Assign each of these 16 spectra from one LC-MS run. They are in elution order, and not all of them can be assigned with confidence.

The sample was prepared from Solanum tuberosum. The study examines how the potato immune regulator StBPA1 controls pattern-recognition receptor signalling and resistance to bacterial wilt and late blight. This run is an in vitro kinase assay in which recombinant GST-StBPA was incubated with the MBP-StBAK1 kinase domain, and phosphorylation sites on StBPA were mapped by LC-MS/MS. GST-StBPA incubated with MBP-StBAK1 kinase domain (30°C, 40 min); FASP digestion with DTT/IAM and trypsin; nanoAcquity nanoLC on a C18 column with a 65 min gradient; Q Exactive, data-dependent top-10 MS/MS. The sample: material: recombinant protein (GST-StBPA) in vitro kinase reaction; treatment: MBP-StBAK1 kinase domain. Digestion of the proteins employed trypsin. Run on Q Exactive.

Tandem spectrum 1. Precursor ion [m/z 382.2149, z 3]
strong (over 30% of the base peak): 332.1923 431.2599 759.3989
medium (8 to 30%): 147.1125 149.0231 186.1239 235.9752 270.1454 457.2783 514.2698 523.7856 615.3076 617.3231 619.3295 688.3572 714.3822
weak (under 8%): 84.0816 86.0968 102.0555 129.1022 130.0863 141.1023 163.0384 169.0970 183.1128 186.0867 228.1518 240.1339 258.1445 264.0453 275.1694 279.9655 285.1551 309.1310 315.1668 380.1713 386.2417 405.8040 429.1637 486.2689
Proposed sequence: (cam)-VTKAAGEVGQK
Certainty: possible
Alternative assignments: VTK(cam)AAGEVGQK, unlikely
The fragments leave the site open.
Explained peaks (top candidate): 84.08 is imm(K-NH3); 102.06 is imm(E); 129.10 is a1; 130.09 is y1-NH3; 147.11 is y1; 186.09 is int. GQ; 240.13 is b2-H2O; 258.14 is b2; 275.17 is y2; 285.16 is int. VGQ; 315.17 is y3-NH3; 332.19 is y3; 386.24 is b3; 431.26 is y4; 457.28 is b4; 617.32 is y6; 688.36 is y7; 714.38 is b7; 759.40 is y8

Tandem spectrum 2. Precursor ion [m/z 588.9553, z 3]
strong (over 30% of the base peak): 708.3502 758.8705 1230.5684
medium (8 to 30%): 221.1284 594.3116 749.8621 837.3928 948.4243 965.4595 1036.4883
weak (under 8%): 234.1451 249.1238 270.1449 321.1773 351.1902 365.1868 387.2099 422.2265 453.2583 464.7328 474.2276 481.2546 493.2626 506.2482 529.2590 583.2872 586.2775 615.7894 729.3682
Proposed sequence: TFTK(cam)GHAQENTATSSK
Certainty: possible
Alternative assignments: TFTKGH(cam)AQENTATSSK, unlikely
The fragments leave the site open.
Explained peaks (top candidate): 221.13 is a2; 234.15 is y2; 249.12 is b2; 321.18 is y3; 365.19 is b6++; 422.23 is y4; 464.73 is b8++; 474.23 is y9-H2O++; 481.25 is int. TK(cam)GH; 493.26 is y5; 506.25 is y14+++; 529.26 is b9++; 583.29 is precursor-NH3+++; 586.28 is b10++; 594.31 is y6; 615.79 is y12++; 708.35 is y7; 729.37 is b6; 749.86 is y14-H2O++; 758.87 is y14++; 837.39 is y8; 948.42 is y9-NH3; 965.46 is y9; 1036.49 is y10; 1230.57 is y12

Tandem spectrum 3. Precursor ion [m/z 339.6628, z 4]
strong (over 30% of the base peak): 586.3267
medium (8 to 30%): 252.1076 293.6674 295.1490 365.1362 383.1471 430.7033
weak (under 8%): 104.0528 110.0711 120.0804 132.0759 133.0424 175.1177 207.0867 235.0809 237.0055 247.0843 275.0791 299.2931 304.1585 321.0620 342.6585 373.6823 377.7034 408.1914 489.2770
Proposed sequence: HNMLGGC(cam)PK(cam)ER
Certainty: likely
Explained peaks: 104.05 is imm(M); 110.07 is imm(H); 133.04 is imm(C(cam)); 175.12 is y1; 235.08 is b2-NH3; 252.11 is b2; 275.08 is int. GGC(cam); 293.67 is y4++; 304.16 is y2; 365.14 is b3-H2O; 373.68 is y5++; 383.15 is b3; 430.70 is y7++; 489.28 is y3; 586.33 is y4

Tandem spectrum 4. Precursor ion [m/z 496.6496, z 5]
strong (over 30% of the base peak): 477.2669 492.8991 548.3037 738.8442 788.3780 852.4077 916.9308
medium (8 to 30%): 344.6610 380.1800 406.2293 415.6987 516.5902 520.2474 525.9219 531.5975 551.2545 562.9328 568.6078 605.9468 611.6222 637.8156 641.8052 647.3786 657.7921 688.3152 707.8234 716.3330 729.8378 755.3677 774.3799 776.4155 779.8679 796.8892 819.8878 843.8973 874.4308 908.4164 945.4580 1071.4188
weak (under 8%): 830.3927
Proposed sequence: GHVQEHAATSAK(cam)SDVQEVAATSAK
Certainty: likely
Explained peaks: 344.66 is b6++; 380.18 is b7++; 406.23 is y4; 415.70 is b8++; 477.27 is y5; 492.90 is b14+++; 525.92 is b15+++; 548.30 is y6; 551.25 is b5; 568.61 is b16+++; 611.62 is b17+++; 637.82 is b12++; 647.38 is y7; 688.32 is b6; 729.84 is b14-H2O++; 738.84 is b14++; 776.42 is y8; 779.87 is b15-NH3++; 788.38 is b15++; 830.39 is b8; 843.90 is b16-NH3++; 852.41 is b16++; 908.42 is b17-NH3++; 916.93 is b17++

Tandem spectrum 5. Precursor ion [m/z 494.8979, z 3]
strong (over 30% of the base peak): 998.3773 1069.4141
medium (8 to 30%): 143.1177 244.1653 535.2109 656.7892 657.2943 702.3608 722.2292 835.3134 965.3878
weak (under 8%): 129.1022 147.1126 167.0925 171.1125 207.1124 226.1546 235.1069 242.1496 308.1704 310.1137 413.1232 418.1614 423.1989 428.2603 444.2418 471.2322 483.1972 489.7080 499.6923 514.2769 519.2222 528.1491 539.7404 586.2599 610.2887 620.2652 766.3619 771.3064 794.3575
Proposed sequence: GLAYLH(cam)DHC(cam)DPK
Certainty: likely
Explained peaks: 129.10 is y1-H2O; 143.12 is a2; 147.11 is y1; 171.11 is b2; 226.15 is y2-H2O; 242.15 is b3; 244.17 is y2; 413.12 is int. DHC(cam); 423.20 is int. LH(cam)D; 471.23 is int. YLH(cam); 483.20 is y7++; 519.22 is y4; 528.15 is int. DHC(cam)D; 539.74 is y8++; 586.26 is int. YLH(cam)D; 620.27 is b10++; 656.79 is y10++; 771.31 is y6; 965.39 is y7

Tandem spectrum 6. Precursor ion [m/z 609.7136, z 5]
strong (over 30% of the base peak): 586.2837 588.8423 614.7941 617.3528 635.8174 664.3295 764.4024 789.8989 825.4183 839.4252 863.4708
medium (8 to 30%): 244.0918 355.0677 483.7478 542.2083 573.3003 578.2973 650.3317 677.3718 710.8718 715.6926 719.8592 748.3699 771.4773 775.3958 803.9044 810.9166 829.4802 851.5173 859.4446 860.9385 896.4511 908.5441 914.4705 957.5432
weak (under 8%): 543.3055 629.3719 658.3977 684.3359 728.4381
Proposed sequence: RK(cam)PQDHFFDVPAEEDPEVHLGQLKR
Certainty: unlikely
Alternative assignments: RKPQDH(cam)FFDVPAEEDPEVHLGQLKR, unlikely
The fragments leave the site open.
Explained peaks (top candidate): 483.75 is b7++; 542.21 is int. PAEED; 573.30 is y15+++; 588.84 is y10++; 614.79 is b9++; 664.33 is b10++; 710.87 is y12++; 748.37 is b12++; 775.40 is y13++; 810.92 is y14++; 851.52 is y7; 859.44 is y15++

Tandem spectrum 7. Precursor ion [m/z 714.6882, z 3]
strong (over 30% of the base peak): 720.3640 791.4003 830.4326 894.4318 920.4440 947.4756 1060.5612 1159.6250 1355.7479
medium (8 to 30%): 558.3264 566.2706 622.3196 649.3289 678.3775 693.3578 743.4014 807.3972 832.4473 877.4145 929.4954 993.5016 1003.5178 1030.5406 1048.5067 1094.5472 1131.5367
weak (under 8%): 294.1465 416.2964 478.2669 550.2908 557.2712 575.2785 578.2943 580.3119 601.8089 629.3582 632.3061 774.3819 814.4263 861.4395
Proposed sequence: SK(cam)SAFAAAEQTVSNAGSAIM(ox)K
Certainty: possible
Alternative assignments: (cam)-SKSAFAAAEQTVSNAGSAIM(ox)K, unlikely
The fragments leave the site open.
Explained peaks (top candidate): 294.15 is y2; 478.27 is y4; 558.33 is y6-CH4SO; 566.27 is b11-H2O++; 575.28 is b11++; 578.29 is b5; 622.32 is y6; 629.36 is y7-CH4SO; 632.31 is b6-NH3; 649.33 is b6; 693.36 is y7; 720.36 is b7; 743.40 is y8-CH4SO; 774.38 is b8-NH3; 791.40 is b8; 807.40 is y8; 830.43 is y9-CH4SO; 877.41 is y9-NH3; 894.43 is y9; 920.44 is b9; 929.50 is y10-CH4SO; 993.50 is y10; 1048.51 is b10; 1094.55 is y11; 1131.54 is b11-H2O

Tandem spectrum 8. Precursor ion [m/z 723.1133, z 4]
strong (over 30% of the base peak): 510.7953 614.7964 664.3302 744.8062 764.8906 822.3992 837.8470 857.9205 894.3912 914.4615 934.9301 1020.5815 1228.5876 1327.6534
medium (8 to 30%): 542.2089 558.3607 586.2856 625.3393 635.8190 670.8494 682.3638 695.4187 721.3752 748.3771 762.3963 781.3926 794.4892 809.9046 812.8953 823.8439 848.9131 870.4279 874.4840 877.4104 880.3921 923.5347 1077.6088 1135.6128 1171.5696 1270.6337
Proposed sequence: not identified

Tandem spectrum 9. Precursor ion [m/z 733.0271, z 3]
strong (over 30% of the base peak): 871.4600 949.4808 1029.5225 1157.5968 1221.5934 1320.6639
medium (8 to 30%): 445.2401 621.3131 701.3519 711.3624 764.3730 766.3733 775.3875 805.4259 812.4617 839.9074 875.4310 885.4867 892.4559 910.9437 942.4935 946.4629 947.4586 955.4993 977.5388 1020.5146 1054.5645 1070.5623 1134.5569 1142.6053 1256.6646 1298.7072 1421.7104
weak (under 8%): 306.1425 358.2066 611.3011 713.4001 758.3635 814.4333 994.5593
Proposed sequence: SAFAAAEQTVSNAGSAIM(ox)K(cam)NR
Certainty: likely
Explained peaks: 306.14 is b3; 611.30 is y11++; 621.31 is y4; 711.36 is y13++; 766.37 is y14-H2O++; 775.39 is y14++; 805.43 is y6; 839.91 is y15++; 875.43 is y16++; 885.49 is y8-CH4SO; 892.46 is y7; 910.94 is y17++; 946.46 is y18++; 949.48 is y8; 1020.51 is y9; 1070.56 is y10-CH4SO; 1134.56 is y10; 1157.60 is y11-CH4SO; 1221.59 is y11; 1256.66 is y12-CH4SO; 1320.66 is y12; 1421.71 is y13

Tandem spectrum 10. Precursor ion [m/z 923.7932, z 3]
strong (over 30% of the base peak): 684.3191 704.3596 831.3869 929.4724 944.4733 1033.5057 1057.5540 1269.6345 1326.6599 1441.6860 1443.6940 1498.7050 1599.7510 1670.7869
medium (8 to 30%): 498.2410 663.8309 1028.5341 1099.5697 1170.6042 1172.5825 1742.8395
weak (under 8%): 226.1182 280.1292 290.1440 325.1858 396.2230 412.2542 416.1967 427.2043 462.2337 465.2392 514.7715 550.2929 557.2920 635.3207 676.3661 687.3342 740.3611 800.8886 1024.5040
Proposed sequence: LEEK(cam)FPQVAATGDGPDIIFWAHDR
Certainty: unlikely
Alternative assignments: (cam)-LEEKFPQVAATGDGPDIIFWAHDR, unlikely
The fragments leave the site open.
Explained peaks (top candidate): 226.12 is int. PQ; 290.14 is y2; 325.19 is int. PQV; 396.22 is int. PQVA; 416.20 is y6++; 427.20 is y3; 462.23 is int. EK(cam)F; 465.24 is b7++; 498.24 is y4; 514.77 is b8++; 550.29 is b9++; 557.29 is b4; 635.32 is y10++; 663.83 is y11++; 676.37 is a5; 684.32 is y5; 687.33 is b5-NH3; 704.36 is b5; 831.39 is y6; 929.47 is b7; 944.47 is y7; 1024.50 is y19-H2O++; 1028.53 is b8; 1033.51 is y19++; 1057.55 is y8; 1099.57 is b9; 1170.60 is b10; 1172.58 is y9; 1269.63 is y10; 1326.66 is y11; 1441.69 is y12; 1498.71 is y13; 1599.75 is y14; 1670.79 is y15

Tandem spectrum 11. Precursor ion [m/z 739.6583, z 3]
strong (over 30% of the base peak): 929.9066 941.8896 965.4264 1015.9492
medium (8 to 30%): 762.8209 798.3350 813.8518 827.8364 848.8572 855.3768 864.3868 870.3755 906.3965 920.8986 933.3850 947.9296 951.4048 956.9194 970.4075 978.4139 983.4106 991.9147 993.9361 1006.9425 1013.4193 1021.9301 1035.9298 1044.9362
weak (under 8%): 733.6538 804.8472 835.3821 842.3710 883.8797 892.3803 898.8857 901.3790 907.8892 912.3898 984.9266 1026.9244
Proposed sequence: GETAMTINGPWAWSNIDTSK + a calcium ion in place of two protons (+37.947 Da) (site open)
Certainty: unlikely
Explained peaks: 733.65 is precursor-H2O+++; 855.38 is y15-H2O++; 864.39 is y15++; 920.90 is y16-H2O++; 929.91 is y16++; 956.92 is y17-NH3++; 965.43 is y17++; 1006.94 is y18-H2O++; 1015.95 is y18++

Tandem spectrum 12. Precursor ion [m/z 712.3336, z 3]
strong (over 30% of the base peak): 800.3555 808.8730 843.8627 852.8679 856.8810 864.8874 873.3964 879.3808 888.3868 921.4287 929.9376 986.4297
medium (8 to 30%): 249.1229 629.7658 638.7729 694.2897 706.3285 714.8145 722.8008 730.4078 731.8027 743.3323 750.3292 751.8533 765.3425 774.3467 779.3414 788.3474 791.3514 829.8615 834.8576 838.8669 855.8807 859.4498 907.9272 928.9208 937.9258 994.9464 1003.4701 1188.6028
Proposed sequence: none found

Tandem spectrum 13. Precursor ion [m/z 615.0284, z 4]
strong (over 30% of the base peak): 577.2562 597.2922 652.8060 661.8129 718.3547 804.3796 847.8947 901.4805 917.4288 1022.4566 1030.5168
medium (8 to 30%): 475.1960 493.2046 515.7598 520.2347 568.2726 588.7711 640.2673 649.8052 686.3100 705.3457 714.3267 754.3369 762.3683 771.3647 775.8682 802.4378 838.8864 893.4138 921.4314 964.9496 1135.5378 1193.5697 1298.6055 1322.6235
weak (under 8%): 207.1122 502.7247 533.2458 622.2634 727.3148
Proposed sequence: EFFSFSGDIEYLEMK(cam)GESER
Certainty: unlikely
Explained peaks: 493.20 is b4-H2O; 502.72 is y8-H2O++; 520.23 is y4; 568.27 is y9++; 577.26 is y5; 649.81 is y10++; 714.33 is y11++; 762.37 is y6; 847.89 is y14-H2O++; 893.41 is y7; 1022.46 is y8; 1135.54 is y9; 1298.61 is y10

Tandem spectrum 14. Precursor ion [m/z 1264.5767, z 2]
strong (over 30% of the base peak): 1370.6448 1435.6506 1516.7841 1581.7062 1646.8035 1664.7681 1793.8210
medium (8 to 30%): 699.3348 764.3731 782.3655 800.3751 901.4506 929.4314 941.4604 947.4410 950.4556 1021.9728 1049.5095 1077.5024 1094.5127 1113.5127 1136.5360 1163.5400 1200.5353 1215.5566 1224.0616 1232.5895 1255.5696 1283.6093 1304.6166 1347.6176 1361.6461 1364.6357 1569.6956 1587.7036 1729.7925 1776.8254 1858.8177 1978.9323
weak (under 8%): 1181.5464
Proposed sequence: EQDIK(cam)EFFSFSGDIEYLEM(ox)K
Certainty: likely
Alternative assignments: EQDIKE(cam)FFSFSGDIEYLEM(ox)K, unlikely
The fragments leave the site open.
Explained peaks (top candidate): 699.33 is y5; 782.37 is b6-H2O; 800.38 is b6; 941.46 is y7; 947.44 is b7; 1021.97 is y16++; 1049.51 is y9-CH4SO; 1077.50 is b8-NH3; 1094.51 is b8; 1113.51 is y9; 1163.54 is b9-H2O; 1181.55 is b9; 1200.54 is y10; 1255.57 is precursor-H2O++; 1283.61 is y11-CH4SO; 1347.62 is y11; 1370.64 is y12-CH4SO; 1569.70 is b13-H2O; 1581.71 is y13; 1587.70 is b13; 1793.82 is y15-CH4SO; 1978.93 is y16-CH4SO

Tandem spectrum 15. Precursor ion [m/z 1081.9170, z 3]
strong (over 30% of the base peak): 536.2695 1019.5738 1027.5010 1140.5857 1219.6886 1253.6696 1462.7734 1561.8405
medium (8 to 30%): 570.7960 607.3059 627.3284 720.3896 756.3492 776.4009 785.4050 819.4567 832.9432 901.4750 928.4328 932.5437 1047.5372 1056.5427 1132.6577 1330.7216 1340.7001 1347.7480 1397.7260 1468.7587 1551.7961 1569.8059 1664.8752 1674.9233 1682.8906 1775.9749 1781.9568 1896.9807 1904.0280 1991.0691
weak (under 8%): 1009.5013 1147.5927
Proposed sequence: KDPQSAETAVLLSGATIVDQSISIVLAPEYK
Certainty: confident
Monoisotopic mass: 3242.7286 Da | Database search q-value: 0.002 | Residues the ladder does not order: K1-E7, T8-A9, P28-K31
Explained peaks: 536.27 is y4; 570.80 is b11++; 607.31 is y5; 720.39 is y6; 756.35 is b7; 776.40 is b16-H2O++; 785.41 is b16++; 819.46 is y7; 832.94 is b17-H2O++; 928.43 is b9; 932.54 is y8; 1019.57 is y9; 1027.50 is b10; 1047.54 is b21-H2O++; 1056.54 is b21++; 1132.66 is y10; 1140.59 is b11; 1147.59 is b23-H2O++; 1219.69 is y11; 1253.67 is b12; 1330.72 is y12-NH3; 1340.70 is b13; 1347.75 is y12; 1397.73 is b14; 1462.77 is y13; 1468.76 is b15; 1551.80 is b16-H2O; 1561.84 is y14; 1569.81 is b16; 1664.88 is b17-H2O; 1674.92 is y15; 1682.89 is b17; 1775.97 is y16; 1781.96 is b18; 1896.98 is b19; 1904.03 is y18; 1991.07 is y19

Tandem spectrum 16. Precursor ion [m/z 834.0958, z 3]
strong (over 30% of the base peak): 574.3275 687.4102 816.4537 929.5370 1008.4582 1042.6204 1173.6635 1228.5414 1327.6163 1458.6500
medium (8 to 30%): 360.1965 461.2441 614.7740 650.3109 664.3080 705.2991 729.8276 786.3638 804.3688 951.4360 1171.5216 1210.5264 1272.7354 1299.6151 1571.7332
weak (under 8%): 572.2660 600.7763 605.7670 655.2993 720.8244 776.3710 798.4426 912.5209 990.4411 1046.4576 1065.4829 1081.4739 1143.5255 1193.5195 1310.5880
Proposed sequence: SSEK(cam)TDVFGYGVMLLELITGQR
Certainty: possible
Alternative assignments: SSE(cam)KTDVFGYGVMLLELITGQR, unlikely
The fragments leave the site open.
Explained peaks (top candidate): 360.20 is y3; 461.24 is y4; 572.27 is b5-H2O; 574.33 is y5; 605.77 is b11-H2O++; 614.77 is b11++; 655.30 is b12-H2O++; 664.31 is b12++; 687.41 is y6; 705.30 is b6; 720.82 is b13-H2O++; 729.83 is b13++; 776.37 is a7; 786.36 is b14++; 798.44 is y7-H2O; 804.37 is b7; 816.45 is y7; 929.54 is y8; 951.44 is b8; 990.44 is b9-H2O; 1008.46 is b9; 1042.62 is y9; 1143.53 is a10; 1171.52 is b10; 1173.66 is y10; 1210.53 is b11-H2O; 1228.54 is b11; 1272.74 is y11; 1299.62 is a12; 1310.59 is b12-NH3; 1327.62 is b12; 1458.65 is b13; 1571.73 is b14